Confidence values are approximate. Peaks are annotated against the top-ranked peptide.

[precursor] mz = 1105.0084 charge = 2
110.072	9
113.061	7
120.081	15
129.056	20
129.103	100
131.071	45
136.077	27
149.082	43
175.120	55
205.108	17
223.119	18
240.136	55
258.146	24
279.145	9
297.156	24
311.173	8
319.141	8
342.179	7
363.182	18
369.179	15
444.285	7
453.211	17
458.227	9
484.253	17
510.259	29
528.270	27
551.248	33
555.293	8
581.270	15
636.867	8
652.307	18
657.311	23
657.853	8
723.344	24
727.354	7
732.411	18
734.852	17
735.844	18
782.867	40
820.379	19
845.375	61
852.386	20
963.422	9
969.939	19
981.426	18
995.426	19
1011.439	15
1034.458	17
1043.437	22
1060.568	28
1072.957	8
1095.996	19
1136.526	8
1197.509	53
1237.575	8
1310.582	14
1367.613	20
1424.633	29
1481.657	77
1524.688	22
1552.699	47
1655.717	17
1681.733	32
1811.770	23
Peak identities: y1 +R 175.12; y3 +YD 453.21; y4 +Q 581.27; y5 +A 652.31; y6 +A 723.34; y7 +E 852.39; y8 +E 981.43; y10 +SE 1197.51; y11 +I 1310.58; y12 +G 1367.61; y13 +G 1424.63; y14 +G 1481.66; y15 +A 1552.70; y16 +E 1681.73; y18²⁺ +KE 969.94; y19²⁺ +E 1034.46; b4 528.27; b5 +E 657.31; y8-H2O 963.42; b4-H2O 510.26; precursor-H2O²⁺ 1096.00; int EK-H2O 240.14; int EK 258.15; int KEEA 458.23; immonium Y 136.08
Possible peptides:
1. (ac)-VEKEEAGGGISEEEAAQYDR, 99%
PTMs: acetylation on the N-terminus | Intensity explained: 47% | Backbone bonds with an ion: 16 of 19 | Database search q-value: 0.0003 | Protein: SUMO-activating enzyme subunit 1 (SAE1, Q9UBE0) | Organism: Homo sapiens

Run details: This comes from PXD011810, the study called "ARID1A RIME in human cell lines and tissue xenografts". The sample was taken from Homo sapiens. Recorded for this sample: treatment: BRG1 immunoprecipitation; extract: chromatin-bound proteins (RIME); method: Q Exactive HF, data-dependent MS2, label-free. The digesting enzyme was trypsin. Dissociation method: HCD.